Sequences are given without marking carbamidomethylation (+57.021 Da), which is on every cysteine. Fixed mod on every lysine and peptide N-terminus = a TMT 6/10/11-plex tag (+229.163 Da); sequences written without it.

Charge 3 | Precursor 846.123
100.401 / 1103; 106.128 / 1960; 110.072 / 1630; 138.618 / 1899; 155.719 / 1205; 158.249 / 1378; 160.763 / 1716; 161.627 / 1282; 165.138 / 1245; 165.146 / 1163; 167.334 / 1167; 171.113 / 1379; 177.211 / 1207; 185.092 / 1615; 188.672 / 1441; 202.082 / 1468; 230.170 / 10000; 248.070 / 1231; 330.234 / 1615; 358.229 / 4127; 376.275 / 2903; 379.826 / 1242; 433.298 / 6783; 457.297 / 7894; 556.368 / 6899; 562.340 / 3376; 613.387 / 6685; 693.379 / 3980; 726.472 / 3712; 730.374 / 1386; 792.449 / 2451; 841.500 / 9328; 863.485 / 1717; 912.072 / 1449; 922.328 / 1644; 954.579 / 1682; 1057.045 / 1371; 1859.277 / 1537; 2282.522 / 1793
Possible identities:
1. GAVVGIDLGTTNSCVAVMEGK - near certain, 99%
Chemical formula: C102[13C]8H188N26[15N]2O35S2
Calculated monoisotopic mass: 2535.3442 Da
Intensity explained: 72%
Backbone bonds with an ion: 13 of 20
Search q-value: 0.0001
From protein: Stress-70 protein, mitochondrial (HSPA9, P38646)
Position in protein: 53-73
Taxon: Homo sapiens
Observed mass: 2535.347 Da
Annotated peaks:
- int AV, 171.11
- int NS, 202.08
- tag ion, 230.17
- int SC, 248.07
- a2, 330.23
- b2, 358.23
- y1, 376.28
- y2, 433.30
- b3, 457.30
- b4, 556.37
- y3, 562.34
- b5, 613.39
- y4, 693.38
- b6, 726.47
- y5, 792.45
- b7, 841.50
- y6, 863.49
- b8, 954.58

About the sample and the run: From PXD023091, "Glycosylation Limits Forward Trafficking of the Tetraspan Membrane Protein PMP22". Organism(s): Homo sapiens. The proteins were cleaved with trypsin. The fragments were produced by HCD.